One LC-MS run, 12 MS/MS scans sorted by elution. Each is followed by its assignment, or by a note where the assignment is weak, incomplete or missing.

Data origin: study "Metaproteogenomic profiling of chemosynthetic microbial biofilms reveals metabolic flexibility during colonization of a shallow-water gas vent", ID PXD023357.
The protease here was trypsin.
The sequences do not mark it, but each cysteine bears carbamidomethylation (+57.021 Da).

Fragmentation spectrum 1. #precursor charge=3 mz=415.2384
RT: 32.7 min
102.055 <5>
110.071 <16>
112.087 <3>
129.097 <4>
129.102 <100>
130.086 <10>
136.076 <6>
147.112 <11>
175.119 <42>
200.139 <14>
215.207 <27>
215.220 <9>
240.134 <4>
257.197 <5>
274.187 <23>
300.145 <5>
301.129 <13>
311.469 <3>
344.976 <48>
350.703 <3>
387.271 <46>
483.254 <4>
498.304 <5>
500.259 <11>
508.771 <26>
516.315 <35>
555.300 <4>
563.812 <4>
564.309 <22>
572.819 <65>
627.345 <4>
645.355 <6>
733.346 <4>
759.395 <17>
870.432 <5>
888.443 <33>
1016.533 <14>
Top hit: unassigned

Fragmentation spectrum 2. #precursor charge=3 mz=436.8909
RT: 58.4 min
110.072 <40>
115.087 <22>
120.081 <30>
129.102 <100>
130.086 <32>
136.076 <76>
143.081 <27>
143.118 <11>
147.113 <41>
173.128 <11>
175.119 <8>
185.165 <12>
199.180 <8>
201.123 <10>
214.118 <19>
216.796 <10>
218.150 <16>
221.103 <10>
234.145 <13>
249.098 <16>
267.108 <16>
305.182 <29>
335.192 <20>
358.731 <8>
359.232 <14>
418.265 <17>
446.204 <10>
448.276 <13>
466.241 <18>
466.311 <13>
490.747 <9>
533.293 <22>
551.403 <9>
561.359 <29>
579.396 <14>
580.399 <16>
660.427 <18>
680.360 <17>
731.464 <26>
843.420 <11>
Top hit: unidentified

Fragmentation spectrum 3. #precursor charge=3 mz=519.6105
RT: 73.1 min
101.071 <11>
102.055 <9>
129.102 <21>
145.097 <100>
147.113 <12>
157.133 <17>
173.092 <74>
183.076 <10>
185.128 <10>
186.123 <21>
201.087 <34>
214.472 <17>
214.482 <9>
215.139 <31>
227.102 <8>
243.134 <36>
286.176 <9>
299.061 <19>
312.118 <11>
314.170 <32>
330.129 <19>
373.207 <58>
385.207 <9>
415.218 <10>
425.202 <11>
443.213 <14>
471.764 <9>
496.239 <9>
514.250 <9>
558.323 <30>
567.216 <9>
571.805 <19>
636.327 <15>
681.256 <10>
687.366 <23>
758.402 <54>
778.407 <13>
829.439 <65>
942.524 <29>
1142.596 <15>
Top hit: no confident match

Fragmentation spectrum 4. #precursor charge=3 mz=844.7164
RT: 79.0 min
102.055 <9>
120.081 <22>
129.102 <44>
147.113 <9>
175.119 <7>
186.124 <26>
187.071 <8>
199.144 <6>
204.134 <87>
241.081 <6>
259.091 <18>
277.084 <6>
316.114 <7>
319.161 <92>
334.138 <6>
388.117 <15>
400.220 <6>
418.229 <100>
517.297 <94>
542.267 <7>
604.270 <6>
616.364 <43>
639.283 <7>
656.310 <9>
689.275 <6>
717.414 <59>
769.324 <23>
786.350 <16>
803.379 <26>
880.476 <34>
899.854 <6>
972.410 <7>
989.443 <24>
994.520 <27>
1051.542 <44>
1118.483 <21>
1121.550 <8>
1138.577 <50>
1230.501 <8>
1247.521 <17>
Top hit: GKNNQNCGEEEMSGNYTVVVDGK picked at isotope +3 (good, 90%)
Bonds covered: 14 of 22
Residues the ladder does not order: G1-K2, N3-Q5, C7-M12
Identified fragments:
102.055 <9> = E immonium
120.081 <22> = none
129.102 <44> = y1-H2O
147.113 <9> = y1
175.119 <7> = none
186.124 <26> = b2
187.071 <8> = internal GE
199.144 <6> = internal VV
204.134 <87> = y2
241.081 <6> = internal EE-H2O
259.091 <18> = internal EE
277.084 <6> = none
316.114 <7> = internal GEE
319.161 <92> = y3
334.138 <6> = none
388.117 <15> = none
400.220 <6> = y4-H2O
418.229 <100> = y4
517.297 <94> = y5
542.267 <7> = b5
604.270 <6> = none
616.364 <43> = y6
639.283 <7> = b6-NH3
656.310 <9> = b6
689.275 <6> = none
717.414 <59> = y7
769.324 <23> = none
786.350 <16> = none
803.379 <26> = none
880.476 <34> = y8
899.854 <6> = none
972.410 <7> = none
989.443 <24> = none
994.520 <27> = y9
1051.542 <44> = y10
1118.483 <21> = none
1121.550 <8> = y11-NH3
1138.577 <50> = y11
1230.501 <8> = none
1247.521 <17> = none

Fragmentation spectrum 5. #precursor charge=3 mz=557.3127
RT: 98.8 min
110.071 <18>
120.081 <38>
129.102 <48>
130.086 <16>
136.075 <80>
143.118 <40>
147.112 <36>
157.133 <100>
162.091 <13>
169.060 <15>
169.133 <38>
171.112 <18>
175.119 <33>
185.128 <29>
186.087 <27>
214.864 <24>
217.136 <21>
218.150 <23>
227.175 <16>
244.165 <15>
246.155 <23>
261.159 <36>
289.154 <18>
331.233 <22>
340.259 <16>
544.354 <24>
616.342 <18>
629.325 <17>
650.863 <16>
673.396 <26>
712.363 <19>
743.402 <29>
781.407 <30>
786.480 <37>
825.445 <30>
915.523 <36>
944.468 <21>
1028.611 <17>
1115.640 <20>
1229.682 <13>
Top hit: unidentified

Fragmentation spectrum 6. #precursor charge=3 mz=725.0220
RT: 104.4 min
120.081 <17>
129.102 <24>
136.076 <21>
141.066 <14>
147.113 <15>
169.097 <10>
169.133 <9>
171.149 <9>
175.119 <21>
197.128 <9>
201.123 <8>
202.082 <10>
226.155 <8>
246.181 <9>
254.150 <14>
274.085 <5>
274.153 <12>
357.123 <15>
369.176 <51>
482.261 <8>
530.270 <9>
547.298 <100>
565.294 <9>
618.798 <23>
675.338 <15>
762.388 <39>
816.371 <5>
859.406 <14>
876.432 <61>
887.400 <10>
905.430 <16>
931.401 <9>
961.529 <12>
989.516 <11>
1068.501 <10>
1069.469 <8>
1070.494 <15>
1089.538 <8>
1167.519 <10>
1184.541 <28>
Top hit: (+26)-GGLDLTKDDENINSQPFQR (good, 90%)
Bonds covered: 10 of 18
Residues the ladder does not order: G1-G2, T6-E10, S14-Q15, P16-Q18
Identified fragments:
120.081 <17> = F immonium
129.102 <24> = none
136.076 <21> = none
141.066 <14> = b2
147.113 <15> = none
169.097 <10> = none
169.133 <9> = none
171.149 <9> = none
175.119 <21> = y1
197.128 <9> = none
201.123 <8> = none
202.082 <10> = internal NS
226.155 <8> = a3
246.181 <9> = none
254.150 <14> = b3
274.085 <5> = none
274.153 <12> = y4(2+)
357.123 <15> = none
369.176 <51> = b4
482.261 <8> = b5
530.270 <9> = y4-NH3
547.298 <100> = y4
565.294 <9> = b6-H2O
618.798 <23> = none
675.338 <15> = none
762.388 <39> = y6
816.371 <5> = none
859.406 <14> = y7-NH3
876.432 <61> = y7
887.400 <10> = none
905.430 <16> = none
931.401 <9> = none
961.529 <12> = none
989.516 <11> = y8
1068.501 <10> = none
1069.469 <8> = none
1070.494 <15> = b10
1089.538 <8> = none
1167.519 <10> = b11-NH3
1184.541 <28> = b11

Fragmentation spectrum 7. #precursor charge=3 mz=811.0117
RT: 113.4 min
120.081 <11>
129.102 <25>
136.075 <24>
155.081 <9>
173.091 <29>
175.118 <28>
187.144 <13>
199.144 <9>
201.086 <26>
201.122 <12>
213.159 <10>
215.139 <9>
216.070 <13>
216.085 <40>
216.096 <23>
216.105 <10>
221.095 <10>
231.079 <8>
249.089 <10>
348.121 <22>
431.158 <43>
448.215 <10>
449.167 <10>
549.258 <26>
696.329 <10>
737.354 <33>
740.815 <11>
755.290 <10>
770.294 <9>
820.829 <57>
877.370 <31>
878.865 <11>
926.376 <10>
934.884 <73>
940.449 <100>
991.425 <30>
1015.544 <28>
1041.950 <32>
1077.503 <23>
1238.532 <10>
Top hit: AEM(ox)TIDICNECHPFFTGSER picked at isotope +1 (firm, 98%)
Bonds covered: 13 of 19
Residues the ladder does not order: A1-E2, N9-C11, P13-F14, G17-E19
Identified fragments:
120.081 <11> = F immonium
129.102 <25> = none
136.075 <24> = none
155.081 <9> = none
173.091 <29> = a2
175.118 <28> = y1
187.144 <13> = internal TI-CO
199.144 <9> = none
201.086 <26> = b2
201.122 <12> = none
213.159 <10> = none
215.139 <9> = internal TI
216.070 <13> = none
216.085 <40> = none
216.096 <23> = y4-NH3(2+)
216.105 <10> = none
221.095 <10> = internal M(ox)T-CO
231.079 <8> = internal M(ox)T-H2O
249.089 <10> = internal M(ox)T
348.121 <22> = b3
431.158 <43> = b4-H2O
448.215 <10> = y4
449.167 <10> = b4
549.258 <26> = y5
696.329 <10> = y6
737.354 <33> = none
740.815 <11> = y12(2+)
755.290 <10> = none
770.294 <9> = none
820.829 <57> = y13(2+)
877.370 <31> = y14(2+)
878.865 <11> = none
926.376 <10> = y15-NH3(2+)
934.884 <73> = y15(2+)
940.449 <100> = y8
991.425 <30> = y16(2+)
1015.544 <28> = none
1041.950 <32> = y17(2+)
1077.503 <23> = y9
1238.532 <10> = none

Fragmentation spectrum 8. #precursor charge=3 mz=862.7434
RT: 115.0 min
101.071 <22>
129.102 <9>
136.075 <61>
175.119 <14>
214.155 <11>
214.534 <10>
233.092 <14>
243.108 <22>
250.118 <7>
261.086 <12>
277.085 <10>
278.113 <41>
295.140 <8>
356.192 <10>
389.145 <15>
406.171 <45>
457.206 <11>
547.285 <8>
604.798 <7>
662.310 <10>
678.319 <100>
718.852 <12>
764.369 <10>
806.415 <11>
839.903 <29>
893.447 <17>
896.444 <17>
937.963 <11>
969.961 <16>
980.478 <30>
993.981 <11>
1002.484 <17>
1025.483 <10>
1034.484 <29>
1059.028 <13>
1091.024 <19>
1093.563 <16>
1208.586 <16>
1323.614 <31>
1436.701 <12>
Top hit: YNQVE(me)M(ox)LNQIDDLSSKPNYER (tentative, 60%); alternatively something else (tentative, 40%)
Identified fragments:
101.071 <22> = Q immonium
129.102 <9> = none
136.075 <61> = Y immonium
175.119 <14> = y1
214.155 <11> = none
214.534 <10> = none
233.092 <14> = none
243.108 <22> = internal NQ
250.118 <7> = a2
261.086 <12> = b2-NH3
277.085 <10> = none
278.113 <41> = b2
295.140 <8> = none
356.192 <10> = internal LNQ
389.145 <15> = b3-NH3
406.171 <45> = b3
457.206 <11> = none
547.285 <8> = y9(2+)
604.798 <7> = y10(2+)
662.310 <10> = y11(2+)
678.319 <100> = y5
718.852 <12> = y12(2+)
764.369 <10> = none
806.415 <11> = y6
839.903 <29> = y14(2+)
893.447 <17> = y7
896.444 <17> = y15(2+)
937.963 <11> = y16-CH4SO(2+)
969.961 <16> = y16(2+)
980.478 <30> = y8
993.981 <11> = none
1002.484 <17> = none
1025.483 <10> = none
1034.484 <29> = none
1059.028 <13> = y18-CH4SO(2+)
1091.024 <19> = y18(2+)
1093.563 <16> = y9
1208.586 <16> = y10
1323.614 <31> = y11
1436.701 <12> = y12

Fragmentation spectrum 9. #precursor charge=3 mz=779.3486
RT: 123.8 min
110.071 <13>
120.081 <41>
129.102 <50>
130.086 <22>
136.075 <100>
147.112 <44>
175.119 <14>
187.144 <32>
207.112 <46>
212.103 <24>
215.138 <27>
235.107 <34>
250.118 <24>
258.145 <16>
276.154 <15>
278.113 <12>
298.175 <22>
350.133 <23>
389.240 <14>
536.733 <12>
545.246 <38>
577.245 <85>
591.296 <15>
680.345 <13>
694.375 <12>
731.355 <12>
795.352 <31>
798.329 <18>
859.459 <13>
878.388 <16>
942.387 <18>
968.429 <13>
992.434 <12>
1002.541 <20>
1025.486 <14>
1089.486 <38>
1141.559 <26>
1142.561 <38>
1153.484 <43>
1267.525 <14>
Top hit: YADTFSELGVNPNMGM(ox)SDLEK picked at isotope +2 (good, 85%); alternatively something else (speculative, 15%)
Bonds covered: 7 of 20
Residues the ladder does not order: Y1-A2, T4-M14, G15-M16, S17-D18
Identified fragments:
110.071 <13> = none
120.081 <41> = F immonium
129.102 <50> = y1-H2O
130.086 <22> = y1-NH3
136.075 <100> = Y immonium
147.112 <44> = y1
175.119 <14> = none
187.144 <32> = none
207.112 <46> = a2
212.103 <24> = none
215.138 <27> = none
235.107 <34> = b2
250.118 <24> = none
258.145 <16> = y2-H2O
276.154 <15> = y2
278.113 <12> = none
298.175 <22> = none
350.133 <23> = b3
389.240 <14> = y3
536.733 <12> = none
545.246 <38> = none
577.245 <85> = none
591.296 <15> = y5
680.345 <13> = none
694.375 <12> = none
731.355 <12> = y7-CH4SO
795.352 <31> = y7
798.329 <18> = none
859.459 <13> = none
878.388 <16> = none
942.387 <18> = none
968.429 <13> = none
992.434 <12> = none
1002.541 <20> = none
1025.486 <14> = none
1089.486 <38> = none
1141.559 <26> = none
1142.561 <38> = none
1153.484 <43> = none
1267.525 <14> = none

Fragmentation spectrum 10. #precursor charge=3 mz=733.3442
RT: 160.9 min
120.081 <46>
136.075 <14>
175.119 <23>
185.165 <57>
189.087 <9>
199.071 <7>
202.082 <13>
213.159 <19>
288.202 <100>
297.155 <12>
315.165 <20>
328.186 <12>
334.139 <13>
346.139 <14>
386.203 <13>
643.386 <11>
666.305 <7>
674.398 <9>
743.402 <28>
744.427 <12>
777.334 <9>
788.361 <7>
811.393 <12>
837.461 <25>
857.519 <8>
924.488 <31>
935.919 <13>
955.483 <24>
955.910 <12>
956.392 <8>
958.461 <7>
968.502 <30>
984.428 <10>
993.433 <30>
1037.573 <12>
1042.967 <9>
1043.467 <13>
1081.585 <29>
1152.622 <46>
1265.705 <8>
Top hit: IVDAFVPLSEMFGYSTDLR, carrying a calcium ion in place of two protons (+37.947 Da) at an undetermined site (tentative, 40%); alternatively something else (tentative, 60%)
Identified fragments:
120.081 <46> = F immonium
136.075 <14> = Y immonium
175.119 <23> = y1
185.165 <57> = a2
189.087 <9> = internal ST
199.071 <7> = none
202.082 <13> = none
213.159 <19> = b2
288.202 <100> = y2
297.155 <12> = none
315.165 <20> = none
328.186 <12> = b3
334.139 <13> = internal DAF
346.139 <14> = none
386.203 <13> = y3-NH3
643.386 <11> = none
666.305 <7> = none
674.398 <9> = none
743.402 <28> = none
744.427 <12> = none
777.334 <9> = y13(2+)
788.361 <7> = none
811.393 <12> = y7
837.461 <25> = none
857.519 <8> = none
924.488 <31> = none
935.919 <13> = y16(2+)
955.483 <24> = none
955.910 <12> = none
956.392 <8> = none
958.461 <7> = y8
968.502 <30> = none
984.428 <10> = y17-H2O(2+)
993.433 <30> = y17(2+)
1037.573 <12> = none
1042.967 <9> = y18(2+)
1043.467 <13> = y18(2+) iso1
1081.585 <29> = none
1152.622 <46> = none
1265.705 <8> = none

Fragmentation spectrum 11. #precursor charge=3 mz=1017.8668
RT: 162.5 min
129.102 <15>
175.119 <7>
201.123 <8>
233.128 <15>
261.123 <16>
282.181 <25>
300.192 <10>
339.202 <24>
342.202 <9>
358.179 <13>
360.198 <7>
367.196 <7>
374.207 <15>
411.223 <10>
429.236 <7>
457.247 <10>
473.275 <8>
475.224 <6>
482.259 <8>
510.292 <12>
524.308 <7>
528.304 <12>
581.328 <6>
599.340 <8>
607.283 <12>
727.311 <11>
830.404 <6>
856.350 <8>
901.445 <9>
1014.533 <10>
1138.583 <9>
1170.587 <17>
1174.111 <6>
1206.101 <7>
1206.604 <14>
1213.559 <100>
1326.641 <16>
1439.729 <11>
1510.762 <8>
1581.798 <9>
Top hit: VTLIDISPLMVSGAAAALIPFLEHDDANR picked at isotope +2 (tentative, 50%); alternatively VTLIDIAPLMVSGSAAALIPFLEHDDANR picked at isotope +2 (tentative, 40%)
Identified fragments for the leading candidate:
129.102 <15> = none
175.119 <7> = y1
201.123 <8> = b2
233.128 <15> = none
261.123 <16> = none
282.181 <25> = none
300.192 <10> = none
339.202 <24> = none
342.202 <9> = internal LID
358.179 <13> = none
360.198 <7> = y3
367.196 <7> = none
374.207 <15> = none
411.223 <10> = none
429.236 <7> = internal IDIS
457.247 <10> = none
473.275 <8> = none
475.224 <6> = y4
482.259 <8> = none
510.292 <12> = none
524.308 <7> = b5-H2O
528.304 <12> = none
581.328 <6> = none
599.340 <8> = none
607.283 <12> = y10(2+)
727.311 <11> = y6
830.404 <6> = none
856.350 <8> = y7
901.445 <9> = none
1014.533 <10> = none
1138.583 <9> = none
1170.587 <17> = none
1174.111 <6> = none
1206.101 <7> = none
1206.604 <14> = none
1213.559 <100> = y10
1326.641 <16> = y11
1439.729 <11> = y12
1510.762 <8> = y13
1581.798 <9> = y14

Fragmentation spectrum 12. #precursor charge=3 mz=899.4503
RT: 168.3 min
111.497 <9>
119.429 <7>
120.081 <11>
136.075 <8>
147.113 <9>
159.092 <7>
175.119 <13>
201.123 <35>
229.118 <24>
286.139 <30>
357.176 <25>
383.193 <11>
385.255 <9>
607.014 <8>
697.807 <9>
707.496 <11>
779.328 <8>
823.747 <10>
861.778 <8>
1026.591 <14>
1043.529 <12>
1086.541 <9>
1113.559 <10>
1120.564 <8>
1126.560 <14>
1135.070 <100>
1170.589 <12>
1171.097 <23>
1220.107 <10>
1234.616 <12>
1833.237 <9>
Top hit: DLGAAPSPFNSWLYIQGLETLPLR with a calcium ion in place of two protons (+37.947 Da); the site is not settled (tentative, 40%); alternatively something else (tentative, 60%)
Identified fragments:
111.497 <9> = none
119.429 <7> = none
120.081 <11> = F immonium
136.075 <8> = Y immonium
147.113 <9> = none
159.092 <7> = W immonium
175.119 <13> = y1
201.123 <35> = a2
229.118 <24> = b2
286.139 <30> = b3
357.176 <25> = b4
383.193 <11> = none
385.255 <9> = y3
607.014 <8> = none
697.807 <9> = none
707.496 <11> = none
779.328 <8> = none
823.747 <10> = none
861.778 <8> = none
1026.591 <14> = none
1043.529 <12> = none
1086.541 <9> = y18(2+)
1113.559 <10> = none
1120.564 <8> = none
1126.560 <14> = y19-NH3(2+)
1135.070 <100> = y19(2+)
1170.589 <12> = y20(2+)
1171.097 <23> = y20(2+) iso1
1220.107 <10> = none
1234.616 <12> = y22(2+)
1833.237 <9> = none